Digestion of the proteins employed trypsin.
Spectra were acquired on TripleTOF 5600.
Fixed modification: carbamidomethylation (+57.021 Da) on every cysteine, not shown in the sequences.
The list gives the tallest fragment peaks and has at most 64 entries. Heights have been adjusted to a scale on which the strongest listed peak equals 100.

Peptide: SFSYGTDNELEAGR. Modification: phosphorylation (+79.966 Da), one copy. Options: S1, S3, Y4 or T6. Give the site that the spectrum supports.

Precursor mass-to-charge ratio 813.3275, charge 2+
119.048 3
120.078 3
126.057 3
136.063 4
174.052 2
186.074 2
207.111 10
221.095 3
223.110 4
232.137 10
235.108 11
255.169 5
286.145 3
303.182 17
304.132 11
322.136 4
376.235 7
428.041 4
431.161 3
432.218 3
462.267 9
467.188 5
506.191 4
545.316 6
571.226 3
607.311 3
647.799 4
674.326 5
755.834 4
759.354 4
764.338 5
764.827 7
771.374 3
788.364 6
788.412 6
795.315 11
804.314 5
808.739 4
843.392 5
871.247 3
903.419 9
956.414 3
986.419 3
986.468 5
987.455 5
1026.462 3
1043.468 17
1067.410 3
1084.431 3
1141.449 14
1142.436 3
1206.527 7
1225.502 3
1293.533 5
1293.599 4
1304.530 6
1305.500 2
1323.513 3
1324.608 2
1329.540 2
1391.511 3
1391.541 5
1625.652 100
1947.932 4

Looking at y10^2 at 571.226, y9 at 1084.431 and y10 at 1141.449, the match is with T6, not with Y4. The site that agrees with b3 at 322.136, y10 at 1141.449 and y11 at 1304.530 is T6 and not S3. A fit to b2 at 235.108, y10 at 1141.449 and y11 at 1304.530 is obtained with T6 and not with S1. The modification is located at T6, i.e. SFSYGT(+79.97)DNELEAGR.

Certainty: 0.99
Annotated peaks: 120.078 -> Imm-F; 207.111 -> a2; 232.137 -> y2; 235.108 -> b2; 303.182 -> y3; 304.132 -> b3-H2O; 322.136 -> b3; 432.218 -> y4; 467.188 -> b4-H2O; 571.226 -> y10^2; 764.338 -> prec-H3PO4^2; 771.374 -> y7-NH3; 804.314 -> prec-H2O^2; 903.419 -> y8; 986.468 -> y9-H3PO4; 1043.468 -> y10-H3PO4; 1067.410 -> y9-NH3; 1084.431 -> y9; 1141.449 -> y10; 1206.527 -> y11-H3PO4; 1225.502 -> b11-H3PO4; 1304.530 -> y11; 1391.541 -> y12; 1625.652 -> prec